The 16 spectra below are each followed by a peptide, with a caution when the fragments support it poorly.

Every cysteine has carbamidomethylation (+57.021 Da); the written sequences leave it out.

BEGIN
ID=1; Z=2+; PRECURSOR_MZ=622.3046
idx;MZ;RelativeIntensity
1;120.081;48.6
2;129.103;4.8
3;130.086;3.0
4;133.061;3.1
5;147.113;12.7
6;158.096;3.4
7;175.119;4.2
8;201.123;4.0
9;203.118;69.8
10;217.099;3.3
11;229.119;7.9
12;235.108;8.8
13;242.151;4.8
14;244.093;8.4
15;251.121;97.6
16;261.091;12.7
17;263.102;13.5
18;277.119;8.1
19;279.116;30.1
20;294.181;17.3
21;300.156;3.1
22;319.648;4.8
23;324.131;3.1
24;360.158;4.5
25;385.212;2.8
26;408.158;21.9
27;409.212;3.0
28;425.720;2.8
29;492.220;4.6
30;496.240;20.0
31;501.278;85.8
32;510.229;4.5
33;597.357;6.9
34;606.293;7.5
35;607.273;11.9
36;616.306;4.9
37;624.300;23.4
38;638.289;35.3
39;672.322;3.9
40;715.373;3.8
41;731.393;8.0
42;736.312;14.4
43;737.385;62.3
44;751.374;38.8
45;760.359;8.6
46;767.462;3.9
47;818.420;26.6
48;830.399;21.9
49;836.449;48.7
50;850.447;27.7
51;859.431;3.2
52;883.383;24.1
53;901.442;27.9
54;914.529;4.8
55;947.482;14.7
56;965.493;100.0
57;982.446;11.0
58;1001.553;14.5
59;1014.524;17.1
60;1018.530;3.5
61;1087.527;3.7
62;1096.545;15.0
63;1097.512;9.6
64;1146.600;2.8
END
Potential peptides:
* FMEVLQSDFK (almost certain, 99%)
Share of listed intensity explained: 51%
Explained peaks: y1 = 147.113, y2 = 294.181, y3 = 409.212, y4 = 496.240, y5 = 624.300, y6 = 737.385, y7 = 836.449, y8 = 965.493, b2 = 279.116, b3 = 408.158, y1-H2O = 129.103, y1-NH3 = 130.086, y5-H2O = 606.293, y5-NH3 = 607.273, y8-H2O = 947.482, a2 = 251.121, internal EV-CO = 201.123, internal EV = 229.119, internal DF-CO = 235.108, internal LQ = 242.151, internal ME = 261.091, internal DF = 263.102, internal MEV = 360.158, imm. F = 120.081

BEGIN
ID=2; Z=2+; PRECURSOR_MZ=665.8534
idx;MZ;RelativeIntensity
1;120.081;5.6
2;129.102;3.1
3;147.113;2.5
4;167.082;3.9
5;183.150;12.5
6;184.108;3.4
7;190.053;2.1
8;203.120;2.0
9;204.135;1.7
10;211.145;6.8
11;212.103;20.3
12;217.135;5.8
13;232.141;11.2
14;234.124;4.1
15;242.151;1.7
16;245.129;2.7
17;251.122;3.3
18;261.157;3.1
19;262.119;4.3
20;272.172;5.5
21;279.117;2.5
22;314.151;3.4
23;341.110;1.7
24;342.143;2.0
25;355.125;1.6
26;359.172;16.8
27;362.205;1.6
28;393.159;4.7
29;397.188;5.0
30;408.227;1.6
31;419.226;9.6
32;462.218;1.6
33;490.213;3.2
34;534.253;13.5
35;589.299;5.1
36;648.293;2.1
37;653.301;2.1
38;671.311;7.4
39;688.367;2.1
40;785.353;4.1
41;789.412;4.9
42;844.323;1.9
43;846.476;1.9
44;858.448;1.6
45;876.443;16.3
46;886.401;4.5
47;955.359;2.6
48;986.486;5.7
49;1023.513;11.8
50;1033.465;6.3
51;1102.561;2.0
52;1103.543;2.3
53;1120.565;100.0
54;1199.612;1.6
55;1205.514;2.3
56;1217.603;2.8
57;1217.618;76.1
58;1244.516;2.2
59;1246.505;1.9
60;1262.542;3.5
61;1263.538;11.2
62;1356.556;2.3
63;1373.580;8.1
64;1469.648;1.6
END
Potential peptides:
* LPPFSTVLEDGR (almost certain, 99%)
Share of listed intensity explained: 56%
Explained peaks: y2 = 232.141, y5 = 589.299, y6 = 688.367, y7 = 789.412, y8 = 876.443, y9 = 1023.513, y10 = 1120.565, y11 = 1217.618, b2 = 211.145, y10-H2O = 1102.561, y10-NH3 = 1103.543, y11-H2O = 1199.612, a2 = 183.150, internal PF-CO = 217.135, internal PF = 245.129, imm. F = 120.081

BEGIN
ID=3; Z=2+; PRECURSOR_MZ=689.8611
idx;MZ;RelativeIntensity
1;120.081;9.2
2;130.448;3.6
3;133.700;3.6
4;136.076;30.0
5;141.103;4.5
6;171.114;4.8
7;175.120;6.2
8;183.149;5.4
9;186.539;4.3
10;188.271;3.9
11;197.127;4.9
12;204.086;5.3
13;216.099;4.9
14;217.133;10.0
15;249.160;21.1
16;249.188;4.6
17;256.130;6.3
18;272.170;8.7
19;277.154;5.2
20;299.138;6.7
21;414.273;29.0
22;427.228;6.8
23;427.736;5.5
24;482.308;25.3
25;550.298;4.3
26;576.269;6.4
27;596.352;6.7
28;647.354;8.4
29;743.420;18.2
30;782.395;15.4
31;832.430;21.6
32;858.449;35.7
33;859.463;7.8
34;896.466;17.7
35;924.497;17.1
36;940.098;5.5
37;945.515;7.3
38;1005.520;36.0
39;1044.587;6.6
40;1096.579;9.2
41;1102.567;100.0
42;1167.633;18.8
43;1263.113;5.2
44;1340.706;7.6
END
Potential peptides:
* LYPFDFNPLPR (almost certain, 99%)
Share of listed intensity explained: 53%
Explained peaks: y1 = 175.120, y2 = 272.170, y4 = 482.308, y5 = 596.352, y6 = 743.420, y7 = 858.449, y8 = 1005.520, y9 = 1102.567, b2 = 277.154, a2 = 249.160, imm. F = 120.081, imm. Y = 136.076

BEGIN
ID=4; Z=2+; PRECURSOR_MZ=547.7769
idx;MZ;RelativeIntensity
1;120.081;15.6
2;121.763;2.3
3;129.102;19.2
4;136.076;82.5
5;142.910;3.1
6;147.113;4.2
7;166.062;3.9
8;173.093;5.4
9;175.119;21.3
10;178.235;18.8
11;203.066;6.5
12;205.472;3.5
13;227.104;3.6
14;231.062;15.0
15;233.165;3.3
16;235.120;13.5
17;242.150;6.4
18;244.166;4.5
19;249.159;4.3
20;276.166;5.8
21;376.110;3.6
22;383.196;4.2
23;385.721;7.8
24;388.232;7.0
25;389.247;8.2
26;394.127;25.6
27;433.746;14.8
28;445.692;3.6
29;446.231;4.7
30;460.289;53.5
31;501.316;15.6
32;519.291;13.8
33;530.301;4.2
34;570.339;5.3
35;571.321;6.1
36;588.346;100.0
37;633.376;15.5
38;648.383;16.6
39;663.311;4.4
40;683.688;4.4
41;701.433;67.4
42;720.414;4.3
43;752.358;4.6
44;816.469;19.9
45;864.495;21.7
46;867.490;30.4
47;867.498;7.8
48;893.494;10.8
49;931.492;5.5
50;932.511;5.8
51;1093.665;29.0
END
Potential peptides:
* DDYLQALTR (almost certain, 99%)
Share of listed intensity explained: 56%
Explained peaks: y1 = 175.119, y2 = 276.166, y3 = 389.247, y4 = 460.289, y5 = 588.346, y6 = 701.433, y7 = 864.495, b2 = 231.062, b3 = 394.127, y5-H2O = 570.339, y5-NH3 = 571.321, b3-H2O = 376.110, a2 = 203.066, internal LQ = 242.150, imm. Y = 136.076

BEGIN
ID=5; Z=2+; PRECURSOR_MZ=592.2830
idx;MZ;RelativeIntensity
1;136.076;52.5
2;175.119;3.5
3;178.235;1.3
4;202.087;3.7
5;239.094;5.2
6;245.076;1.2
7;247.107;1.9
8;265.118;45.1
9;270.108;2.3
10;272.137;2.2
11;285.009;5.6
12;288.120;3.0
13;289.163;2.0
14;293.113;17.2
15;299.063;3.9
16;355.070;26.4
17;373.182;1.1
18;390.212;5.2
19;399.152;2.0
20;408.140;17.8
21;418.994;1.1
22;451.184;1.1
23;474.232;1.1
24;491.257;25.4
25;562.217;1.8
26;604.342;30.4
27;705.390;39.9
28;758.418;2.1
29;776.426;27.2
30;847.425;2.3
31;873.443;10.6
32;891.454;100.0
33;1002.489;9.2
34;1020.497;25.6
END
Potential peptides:
* YEDATLTTNR (almost certain, 99%)
Share of listed intensity explained: 89%
Explained peaks: y1 = 175.119, y2 = 289.163, y3 = 390.212, y4 = 491.257, y5 = 604.342, y6 = 705.390, y7 = 776.426, y8 = 891.454, y9 = 1020.497, b2 = 293.113, b3 = 408.140, y2-NH3 = 272.137, y3-NH3 = 373.182, y4-NH3 = 474.232, y7-H2O = 758.418, y8-H2O = 873.443, y9-H2O = 1002.489, b5-H2O = 562.217, a2 = 265.118, internal ED = 245.076, internal DAT-H2O = 270.108, internal DAT = 288.120, imm. Y = 136.076

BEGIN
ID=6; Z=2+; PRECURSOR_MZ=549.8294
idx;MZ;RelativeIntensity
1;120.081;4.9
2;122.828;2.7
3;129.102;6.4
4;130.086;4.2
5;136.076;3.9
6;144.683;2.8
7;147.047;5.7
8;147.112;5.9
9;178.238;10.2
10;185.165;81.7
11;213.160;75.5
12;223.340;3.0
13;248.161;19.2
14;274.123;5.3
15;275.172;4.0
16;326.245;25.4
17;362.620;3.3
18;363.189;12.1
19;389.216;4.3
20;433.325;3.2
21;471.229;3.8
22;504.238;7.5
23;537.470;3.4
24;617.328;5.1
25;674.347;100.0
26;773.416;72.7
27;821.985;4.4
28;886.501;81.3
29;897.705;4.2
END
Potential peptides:
* LVLVGLDNAGK (almost certain, 99%)
Share of listed intensity explained: 84%
Explained peaks: y1 = 147.112, y3 = 275.172, y4 = 389.216, y5 = 504.238, y6 = 617.328, y7 = 674.347, y8 = 773.416, y9 = 886.501, b2 = 213.160, b3 = 326.245, y1-H2O = 129.102, y1-NH3 = 130.086, a2 = 185.165

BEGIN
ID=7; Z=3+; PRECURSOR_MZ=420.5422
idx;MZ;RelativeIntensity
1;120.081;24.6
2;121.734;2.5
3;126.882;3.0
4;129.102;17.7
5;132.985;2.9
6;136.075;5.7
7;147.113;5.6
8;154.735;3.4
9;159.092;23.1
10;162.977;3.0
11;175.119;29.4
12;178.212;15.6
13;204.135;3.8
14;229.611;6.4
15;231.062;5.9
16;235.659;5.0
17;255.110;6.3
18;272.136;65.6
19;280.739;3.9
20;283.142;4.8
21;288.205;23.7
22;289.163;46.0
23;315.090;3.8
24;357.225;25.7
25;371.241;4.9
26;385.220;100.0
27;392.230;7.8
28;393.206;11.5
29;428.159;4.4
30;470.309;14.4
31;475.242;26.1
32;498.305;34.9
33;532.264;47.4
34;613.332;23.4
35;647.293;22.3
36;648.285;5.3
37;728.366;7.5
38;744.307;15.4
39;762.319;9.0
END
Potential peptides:
* RDLIDDGWNR (almost certain, 99%)
Share of listed intensity explained: 76%
Explained peaks: y1 = 175.119, y2 = 289.163, y3 = 475.242, y4 = 532.264, y5 = 647.293, y6 = 762.319, b2 = 272.136, b3 = 385.220, b4 = 498.305, b5 = 613.332, b6 = 728.366, y3-NH3²⁺ = 229.611, y6-H2O = 744.307, b2-NH3 = 255.110, a3 = 357.225, a4 = 470.309, internal DD = 231.062, imm. W = 159.092

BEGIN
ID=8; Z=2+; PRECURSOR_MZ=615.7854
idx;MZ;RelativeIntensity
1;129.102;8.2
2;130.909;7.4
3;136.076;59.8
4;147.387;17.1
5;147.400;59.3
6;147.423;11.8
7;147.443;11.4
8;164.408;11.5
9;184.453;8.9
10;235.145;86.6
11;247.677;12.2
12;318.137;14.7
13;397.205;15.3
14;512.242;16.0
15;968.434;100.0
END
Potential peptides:
* YVDQNVDSYK (highly likely, 90%)
Share of listed intensity explained: 65%
Explained peaks: y3 = 397.205, y4 = 512.242, y8 = 968.434, y1-H2O = 129.102, a2 = 235.145, imm. Y = 136.076

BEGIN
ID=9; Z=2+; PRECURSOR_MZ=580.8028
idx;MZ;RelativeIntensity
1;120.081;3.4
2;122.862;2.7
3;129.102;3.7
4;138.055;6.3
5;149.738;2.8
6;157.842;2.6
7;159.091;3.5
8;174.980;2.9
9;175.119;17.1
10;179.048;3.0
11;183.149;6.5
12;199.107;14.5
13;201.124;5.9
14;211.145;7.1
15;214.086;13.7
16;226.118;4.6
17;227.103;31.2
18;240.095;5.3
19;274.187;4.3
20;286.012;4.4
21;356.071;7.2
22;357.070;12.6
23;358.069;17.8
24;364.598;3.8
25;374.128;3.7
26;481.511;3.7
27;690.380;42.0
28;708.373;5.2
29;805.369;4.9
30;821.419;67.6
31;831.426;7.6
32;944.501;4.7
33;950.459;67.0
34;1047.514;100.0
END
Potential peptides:
* LPEMSVETVR (almost certain, 99%)
Share of listed intensity explained: 74%
Explained peaks: y1 = 175.119, y2 = 274.187, y6 = 690.380, y7 = 821.419, y8 = 950.459, y9 = 1047.514, b2 = 211.145, a2 = 183.149, internal PE-CO = 199.107, internal TV = 201.124, internal PE = 227.103

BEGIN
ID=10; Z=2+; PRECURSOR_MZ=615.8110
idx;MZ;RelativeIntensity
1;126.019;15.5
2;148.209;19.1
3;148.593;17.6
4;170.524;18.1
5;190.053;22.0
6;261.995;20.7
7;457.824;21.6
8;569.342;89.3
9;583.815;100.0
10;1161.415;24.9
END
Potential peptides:
* (+42.01)-M(+15.99)EQSKPISPR (about even, 60%)
Explained peaks: y5 = 569.342, b1 = 190.053, precursor-CH4SO²⁺ = 583.815

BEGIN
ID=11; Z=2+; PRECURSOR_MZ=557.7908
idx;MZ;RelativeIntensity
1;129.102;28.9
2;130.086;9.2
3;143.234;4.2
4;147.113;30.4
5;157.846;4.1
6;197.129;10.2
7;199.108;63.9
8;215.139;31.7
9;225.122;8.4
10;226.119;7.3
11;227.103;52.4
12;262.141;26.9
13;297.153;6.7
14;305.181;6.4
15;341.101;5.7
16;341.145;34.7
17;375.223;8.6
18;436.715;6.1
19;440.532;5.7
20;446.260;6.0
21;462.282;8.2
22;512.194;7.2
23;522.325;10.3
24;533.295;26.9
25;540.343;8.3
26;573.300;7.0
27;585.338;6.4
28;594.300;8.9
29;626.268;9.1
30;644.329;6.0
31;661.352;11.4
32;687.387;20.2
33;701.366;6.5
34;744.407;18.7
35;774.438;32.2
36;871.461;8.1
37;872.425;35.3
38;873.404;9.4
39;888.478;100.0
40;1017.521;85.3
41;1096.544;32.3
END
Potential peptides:
* PENLQSALDK (almost certain, 99%)
Share of listed intensity explained: 65%
Explained peaks: y1 = 147.113, y2 = 262.141, y3 = 375.223, y4 = 446.260, y5 = 533.295, y6 = 661.352, y7 = 774.438, y8 = 888.478, y9 = 1017.521, b2 = 227.103, b3 = 341.145, y1-H2O = 129.102, y1-NH3 = 130.086, y6-NH3 = 644.329, y8-NH3 = 871.461, a2 = 199.108

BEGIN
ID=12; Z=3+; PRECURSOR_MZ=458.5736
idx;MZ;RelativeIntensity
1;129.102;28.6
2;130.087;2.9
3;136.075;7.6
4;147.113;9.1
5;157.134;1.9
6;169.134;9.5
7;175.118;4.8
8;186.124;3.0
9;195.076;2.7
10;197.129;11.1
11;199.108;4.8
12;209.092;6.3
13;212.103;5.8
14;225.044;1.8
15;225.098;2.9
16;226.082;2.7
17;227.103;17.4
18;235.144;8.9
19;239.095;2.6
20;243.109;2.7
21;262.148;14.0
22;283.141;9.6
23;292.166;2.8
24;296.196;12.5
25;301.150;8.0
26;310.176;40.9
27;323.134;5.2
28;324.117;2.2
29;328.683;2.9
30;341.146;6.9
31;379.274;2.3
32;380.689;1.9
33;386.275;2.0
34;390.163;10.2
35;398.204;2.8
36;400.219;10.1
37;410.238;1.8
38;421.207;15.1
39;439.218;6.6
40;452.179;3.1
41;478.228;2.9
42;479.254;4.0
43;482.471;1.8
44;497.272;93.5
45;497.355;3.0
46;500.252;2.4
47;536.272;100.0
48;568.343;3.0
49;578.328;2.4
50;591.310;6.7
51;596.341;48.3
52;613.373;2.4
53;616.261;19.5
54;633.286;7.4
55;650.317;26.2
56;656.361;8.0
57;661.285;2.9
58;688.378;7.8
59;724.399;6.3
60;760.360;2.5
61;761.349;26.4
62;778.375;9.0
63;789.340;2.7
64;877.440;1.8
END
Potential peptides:
* DGKPVVQNPEYK (almost certain, 99%)
Share of listed intensity explained: 81%
Explained peaks: y1 = 147.113, y2 = 310.176, y3 = 439.218, y4 = 536.272, y5 = 650.317, y6 = 778.375, y7 = 877.440, b3 = 301.150, b4 = 398.204, b5 = 497.272, b6 = 596.341, b7 = 724.399, y1-H2O = 129.102, y1-NH3 = 130.087, y2-H2O = 292.166, y3-H2O = 421.207, y5-NH3 = 633.286, y6-H2O = 760.360, y6-NH3 = 761.349, y6-H2O²⁺ = 380.689, b3-H2O = 283.141, b6-H2O = 578.328, a6 = 568.343, internal PV-CO = 169.134, internal GK = 186.124, internal PV = 197.129, internal PE-CO = 199.108, internal PE-H2O = 209.092, internal NP = 212.103, internal PE = 227.103, internal QN = 243.109, internal PVV = 296.196, internal NPE-H2O = 323.134, internal NPE = 341.146, internal PEY = 390.163, imm. Y = 136.075

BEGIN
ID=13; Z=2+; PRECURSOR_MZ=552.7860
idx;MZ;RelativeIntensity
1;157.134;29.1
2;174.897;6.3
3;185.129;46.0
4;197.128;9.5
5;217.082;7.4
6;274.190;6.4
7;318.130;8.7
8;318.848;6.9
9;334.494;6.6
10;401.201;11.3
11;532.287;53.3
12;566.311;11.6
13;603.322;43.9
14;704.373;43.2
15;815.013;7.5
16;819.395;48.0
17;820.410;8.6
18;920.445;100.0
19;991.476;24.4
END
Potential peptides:
* LATDTAGSNVR (almost certain, 99%)
Share of listed intensity explained: 88%
Explained peaks: y2 = 274.190, y5 = 532.287, y6 = 603.322, y7 = 704.373, y8 = 819.395, y9 = 920.445, y10 = 991.476, b2 = 185.129, b4 = 401.201, a2 = 157.134, internal TD = 217.082, internal TDT = 318.130

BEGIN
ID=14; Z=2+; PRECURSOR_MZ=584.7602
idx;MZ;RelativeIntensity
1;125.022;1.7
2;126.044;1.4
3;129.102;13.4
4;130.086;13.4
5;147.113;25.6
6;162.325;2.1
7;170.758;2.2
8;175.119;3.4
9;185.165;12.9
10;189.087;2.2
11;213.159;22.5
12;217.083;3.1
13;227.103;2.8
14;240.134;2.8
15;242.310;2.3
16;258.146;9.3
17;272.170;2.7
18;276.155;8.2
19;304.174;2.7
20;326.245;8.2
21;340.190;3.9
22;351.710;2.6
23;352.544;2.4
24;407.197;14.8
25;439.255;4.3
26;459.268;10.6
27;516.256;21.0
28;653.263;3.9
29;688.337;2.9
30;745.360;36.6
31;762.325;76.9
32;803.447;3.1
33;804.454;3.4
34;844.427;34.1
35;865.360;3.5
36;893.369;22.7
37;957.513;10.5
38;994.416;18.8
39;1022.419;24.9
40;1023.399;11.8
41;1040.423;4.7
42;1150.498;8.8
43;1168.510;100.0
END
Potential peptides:
* RFPDMDMEK (almost certain, 99%)
Share of listed intensity explained: 62%
Explained peaks: y1 = 147.113, y2 = 276.155, y3 = 407.197, y5 = 653.263, b2 = 304.174, b4 = 516.256, b6 = 762.325, b7 = 893.369, b8 = 1022.419, y1-H2O = 129.102, y1-NH3 = 130.086, y2-H2O = 258.146, y8-H2O = 994.416, precursor = 1168.510

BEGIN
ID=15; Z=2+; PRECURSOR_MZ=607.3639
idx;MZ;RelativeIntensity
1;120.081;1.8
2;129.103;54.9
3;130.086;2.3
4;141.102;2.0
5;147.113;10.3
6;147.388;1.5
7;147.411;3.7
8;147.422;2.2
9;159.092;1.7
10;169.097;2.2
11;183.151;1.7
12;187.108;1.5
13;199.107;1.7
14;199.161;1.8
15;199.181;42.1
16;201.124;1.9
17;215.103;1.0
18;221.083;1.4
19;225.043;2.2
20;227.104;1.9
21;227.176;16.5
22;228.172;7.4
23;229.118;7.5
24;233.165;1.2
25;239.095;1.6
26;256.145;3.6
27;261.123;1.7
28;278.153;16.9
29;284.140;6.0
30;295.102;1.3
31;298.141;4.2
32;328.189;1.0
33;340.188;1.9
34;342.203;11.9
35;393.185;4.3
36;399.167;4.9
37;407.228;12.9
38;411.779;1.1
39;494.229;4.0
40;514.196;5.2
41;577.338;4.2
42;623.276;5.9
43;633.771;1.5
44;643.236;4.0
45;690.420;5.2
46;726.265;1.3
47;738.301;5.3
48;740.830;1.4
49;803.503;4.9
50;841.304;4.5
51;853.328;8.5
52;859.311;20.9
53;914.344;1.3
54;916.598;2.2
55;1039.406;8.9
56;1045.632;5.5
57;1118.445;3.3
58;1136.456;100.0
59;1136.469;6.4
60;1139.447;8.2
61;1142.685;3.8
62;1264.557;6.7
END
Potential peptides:
* APEIILGIPYK (highly likely, 90%)
Share of listed intensity explained: 24%
Explained peaks: y1 = 147.113, y3 = 407.228, y5 = 577.338, y6 = 690.420, y7 = 803.503, y8 = 916.598, y9 = 1045.632, y10 = 1142.685, b2 = 169.097, b3 = 298.141, y1-H2O = 129.103, y1-NH3 = 130.086, a2 = 141.102

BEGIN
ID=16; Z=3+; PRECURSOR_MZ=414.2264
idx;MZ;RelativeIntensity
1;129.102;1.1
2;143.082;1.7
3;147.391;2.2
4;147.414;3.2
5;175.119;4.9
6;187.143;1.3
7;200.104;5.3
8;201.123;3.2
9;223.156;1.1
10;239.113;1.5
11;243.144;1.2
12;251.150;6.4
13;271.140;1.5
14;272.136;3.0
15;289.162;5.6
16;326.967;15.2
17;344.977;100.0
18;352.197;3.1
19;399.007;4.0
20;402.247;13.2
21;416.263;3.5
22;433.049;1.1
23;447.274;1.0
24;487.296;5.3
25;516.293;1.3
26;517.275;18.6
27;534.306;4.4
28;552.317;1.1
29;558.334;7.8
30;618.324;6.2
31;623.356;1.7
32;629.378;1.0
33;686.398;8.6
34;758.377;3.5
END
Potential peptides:
* LHTLSATDLNR (almost certain, 99%)
Share of listed intensity explained: 30%
Explained peaks: y1 = 175.119, y2 = 289.162, y3 = 402.247, y4 = 517.275, y5 = 618.324, b2 = 251.150, b3 = 352.197, b5 = 552.317, b6 = 623.356, y2-NH3 = 272.136, y7-H2O = 758.377, b4-H2O = 447.274, b5-H2O = 534.306, a2 = 223.156

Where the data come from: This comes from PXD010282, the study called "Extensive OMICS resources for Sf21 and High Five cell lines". Species in the dataset: Spodoptera frugiperda and Trichoplusia ni. Digestion of the proteins employed trypsin. Where isotope peaks gave a fragment's charge, it was converted to its singly charged m/z.